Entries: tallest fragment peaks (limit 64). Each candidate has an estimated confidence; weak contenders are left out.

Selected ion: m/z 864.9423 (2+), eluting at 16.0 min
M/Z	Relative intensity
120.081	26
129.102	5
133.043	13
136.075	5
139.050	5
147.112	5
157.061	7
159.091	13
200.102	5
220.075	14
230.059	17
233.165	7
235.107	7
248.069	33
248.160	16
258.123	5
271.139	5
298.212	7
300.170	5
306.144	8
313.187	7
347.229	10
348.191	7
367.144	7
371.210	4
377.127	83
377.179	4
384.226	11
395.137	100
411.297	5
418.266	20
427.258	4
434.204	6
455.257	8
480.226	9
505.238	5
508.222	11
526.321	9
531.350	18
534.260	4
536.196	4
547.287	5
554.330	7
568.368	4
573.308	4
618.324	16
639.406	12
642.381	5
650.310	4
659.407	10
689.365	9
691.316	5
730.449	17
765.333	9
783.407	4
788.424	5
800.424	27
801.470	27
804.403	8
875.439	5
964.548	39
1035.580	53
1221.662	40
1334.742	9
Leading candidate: C(cam)SFLWAYAAQLAVTK [secure, 99%]
PTMs: carbamidomethylation on C1
Precursor mass error: -0.3 ppm
Explained intensity: 76%
Bond coverage: 12 of 14
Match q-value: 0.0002
Residues whose order the peaks leave open: C1-S2, Y7-A8
Fragment assignments: 120.081 [imm F], 129.102 [y1-18], 133.043 [a1], 136.075 [imm Y], 147.112 [y1], 159.091 [imm W], 200.102 [int. AQ], 220.075 [a2], 230.059 [b2-18], 235.107 [int. SF], 248.069 [b2], 248.160 [y2], 258.123 [int. WA], 271.139 [int. AAQ], 300.170 [int. LW], 306.144 [int. AYA], 313.187 [int. AQL], 347.229 [y3], 348.191 [int. SFL], 367.144 [a3], 371.210 [int. LWA], 377.127 [b3-18], 377.179 [int. AYAA], 384.226 [int. AAQL], 395.137 [b3], 418.266 [y4], 434.204 [int. YAAQ], 480.226 [a4], 508.222 [b4], 531.350 [y5], 642.381 [y6-17], 659.407 [y6], 730.449 [y7], 765.333 [b6], 964.548 [y9], 1035.580 [y10], 1221.662 [y11], 1334.742 [y12]

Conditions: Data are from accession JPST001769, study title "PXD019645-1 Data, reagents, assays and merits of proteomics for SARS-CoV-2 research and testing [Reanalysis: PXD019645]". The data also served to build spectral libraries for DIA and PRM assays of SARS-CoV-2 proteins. The sample was digested using trypsin. Instrument = Orbitrap Fusion Lumos.